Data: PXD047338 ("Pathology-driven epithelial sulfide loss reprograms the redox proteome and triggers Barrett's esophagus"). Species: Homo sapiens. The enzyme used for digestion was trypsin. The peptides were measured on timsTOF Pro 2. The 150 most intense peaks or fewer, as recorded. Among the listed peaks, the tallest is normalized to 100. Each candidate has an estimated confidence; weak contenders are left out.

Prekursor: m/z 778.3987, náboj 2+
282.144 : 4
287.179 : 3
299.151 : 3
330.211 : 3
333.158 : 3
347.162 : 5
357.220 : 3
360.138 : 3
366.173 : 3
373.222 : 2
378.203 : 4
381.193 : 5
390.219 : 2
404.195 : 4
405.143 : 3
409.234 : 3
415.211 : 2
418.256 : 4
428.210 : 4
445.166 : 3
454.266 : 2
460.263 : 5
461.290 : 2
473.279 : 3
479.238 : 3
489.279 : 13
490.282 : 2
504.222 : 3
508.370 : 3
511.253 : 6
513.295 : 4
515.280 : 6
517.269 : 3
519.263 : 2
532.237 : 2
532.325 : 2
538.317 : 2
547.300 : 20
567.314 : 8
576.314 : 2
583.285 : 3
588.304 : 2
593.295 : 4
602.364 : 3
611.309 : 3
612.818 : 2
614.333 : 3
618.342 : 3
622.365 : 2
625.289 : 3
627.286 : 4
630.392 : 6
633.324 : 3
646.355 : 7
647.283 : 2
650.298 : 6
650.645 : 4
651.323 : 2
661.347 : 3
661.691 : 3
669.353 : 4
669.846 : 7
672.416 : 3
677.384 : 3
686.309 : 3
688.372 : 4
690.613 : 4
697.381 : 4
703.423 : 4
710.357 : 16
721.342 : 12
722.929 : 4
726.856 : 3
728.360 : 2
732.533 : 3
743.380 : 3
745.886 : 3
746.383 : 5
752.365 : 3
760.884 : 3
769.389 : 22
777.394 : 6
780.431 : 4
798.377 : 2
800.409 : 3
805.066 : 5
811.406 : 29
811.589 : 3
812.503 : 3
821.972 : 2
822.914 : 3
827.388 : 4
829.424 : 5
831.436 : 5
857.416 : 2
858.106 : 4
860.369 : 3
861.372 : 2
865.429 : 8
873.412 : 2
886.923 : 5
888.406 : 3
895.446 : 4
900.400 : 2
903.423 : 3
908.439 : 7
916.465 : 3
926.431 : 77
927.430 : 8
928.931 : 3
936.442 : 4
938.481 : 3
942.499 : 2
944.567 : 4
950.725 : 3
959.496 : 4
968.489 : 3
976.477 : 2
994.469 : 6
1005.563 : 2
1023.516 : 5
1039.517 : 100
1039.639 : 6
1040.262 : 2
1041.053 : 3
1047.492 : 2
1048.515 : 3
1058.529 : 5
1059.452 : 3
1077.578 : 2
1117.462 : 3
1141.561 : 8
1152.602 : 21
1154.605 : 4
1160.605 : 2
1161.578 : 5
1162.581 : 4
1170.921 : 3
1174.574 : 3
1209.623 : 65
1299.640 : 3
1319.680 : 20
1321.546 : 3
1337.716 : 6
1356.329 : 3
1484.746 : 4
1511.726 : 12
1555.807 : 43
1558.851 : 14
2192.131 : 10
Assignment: AFQGLLDTYSVWR
Confidence: 99%
Competing matches: none close
PTMs: none | Chemical formula: C73H106N18O20 | Calculated mass: 1554.7831 Da | Source protein: Nicotinate phosphoribosyltransferase (NAPRT, Q6XQN6) | Protein's organism: Homo sapiens | Residues the ladder does not order: V11-R13
Annotation: y3 460.263, y4 547.300, y5 710.357, y6 811.406, y7 926.431, y8 1039.517, y9 1152.602, y10 1209.623, y11^2+ 669.353, y12 1484.746, b4 404.195, b5 517.269, y8-H2O^2+ 511.253, y11-H2O 1319.680, b7-NH3 728.360, a5 489.279, precursor-H2O^2+ 769.389, a5 13C 490.282, y7 13C 927.430